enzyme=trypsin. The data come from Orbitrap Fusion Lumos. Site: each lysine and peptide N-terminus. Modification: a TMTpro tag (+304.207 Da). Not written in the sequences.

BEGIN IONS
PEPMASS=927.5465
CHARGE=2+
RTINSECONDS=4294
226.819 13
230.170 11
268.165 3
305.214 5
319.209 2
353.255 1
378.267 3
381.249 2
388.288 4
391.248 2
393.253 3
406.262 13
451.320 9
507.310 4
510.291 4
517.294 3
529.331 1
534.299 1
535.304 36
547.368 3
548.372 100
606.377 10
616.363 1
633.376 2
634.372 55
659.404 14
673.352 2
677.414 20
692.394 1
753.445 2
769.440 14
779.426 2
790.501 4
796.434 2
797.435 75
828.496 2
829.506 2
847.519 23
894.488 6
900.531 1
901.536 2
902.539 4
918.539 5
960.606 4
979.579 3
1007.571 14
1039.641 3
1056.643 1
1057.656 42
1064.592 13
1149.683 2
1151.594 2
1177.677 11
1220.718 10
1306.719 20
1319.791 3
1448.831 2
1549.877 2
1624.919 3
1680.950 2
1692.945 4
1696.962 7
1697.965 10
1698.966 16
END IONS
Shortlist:
1) TEVYPIGIEPK (confident, 99%)
Elemental formula: C74[13C]14H142N14[15N]4O24; Error: -0.6 ppm; Matched intensity: 84%; Bonds covered: 10 of 10; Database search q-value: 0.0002; Measured neutral mass: 1853.078 Da; Order not fixed by the main ion series: none
Fragment ions: 548.37 -> y2, 797.44 -> b4, 634.37 -> b3, 1057.66 -> y7, 535.30 -> b2, 847.52 -> y5, 677.41 -> y3, 1306.72 -> b9, 769.44 -> a4, 1007.57 -> b6, 659.40 -> y3-H2O, 1064.59 -> b7, 406.26 -> b1, 1177.68 -> b8, 1220.72 -> y8, 606.38 -> a3, 451.32 -> y1, 894.49 -> b5, 305.21 -> cleaved tag, 918.54 -> prec-H2O 2+, 960.61 -> y6, 790.50 -> y4, 510.29 -> internal PIGIE, 507.31 -> a2, 979.58 -> a6, 1039.64 -> y7-H2O, 1319.79 -> y9, 378.27 -> a1, 517.29 -> b2-H2O, 268.17 -> internal PIG, 779.43 -> b4-H2O, 1448.83 -> y10, 1149.68 -> a8, 829.51 -> y5-H2O, 381.25 -> internal PIGI, 529.33 -> y7 2+, 616.36 -> b3-H2O